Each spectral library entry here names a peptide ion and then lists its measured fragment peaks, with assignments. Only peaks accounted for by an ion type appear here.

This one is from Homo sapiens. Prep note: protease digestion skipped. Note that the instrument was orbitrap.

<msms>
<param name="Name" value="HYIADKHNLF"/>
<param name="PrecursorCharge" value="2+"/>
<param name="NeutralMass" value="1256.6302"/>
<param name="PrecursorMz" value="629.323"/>
<mass_to_charge>1120.579 979.475 957.520 847.417 844.431 728.370 710.358 658.367 600.276 546.781 530.270 493.288 481.730 414.212 396.203 301.129 273.134 252.108 228.135 200.139 136.076 120.081 110.072</mass_to_charge>
<rel>11 18 30 28 13 6 10 8 16 11 19 5 9 9 21 76 60 8 6 9 25 7 100</rel>
<ann>"y9" "b8" "y8" "b7-18" "y7" "b6" "b6-18" "y5" "b5" "b9^2" "y4" "KHNL internal" "b8-17^2" "b3" "b3-18" "b2" "a2" "HN internal" "NL internal" "NL-28 internal" "Imm-Y" "Imm-F" "Imm-H"</ann>
</msms>
Certainty: 0.99

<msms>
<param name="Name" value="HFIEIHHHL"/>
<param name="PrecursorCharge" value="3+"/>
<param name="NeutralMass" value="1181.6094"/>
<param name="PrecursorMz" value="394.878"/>
<mass_to_charge>1182.621 914.463 785.409 777.408 640.341 612.353 543.284 527.261 406.219 398.220 388.209 380.207 285.134 275.125 272.142 269.160 257.139 251.151 247.130 132.102 120.081 110.072 102.056 86.097</mass_to_charge>
<rel>25 3 4 12 6 2 4 13 6 6 2 7 15 12 4 9 10 3 3 4 6 100 3 37</rel>
<ann>"precursor" "b7" "y6" "b6" "b5" "a5" "y4" "b4" "y3" "b3" "y3-18" "b3-18" "b2" "HH internal" "y4^2" "y2" "a2" "y2-18" "HH-28 internal" "y1" "Imm-F" "Imm-H" "Imm-E" "Imm-L/I"</ann>
</msms>
Certainty: 0.99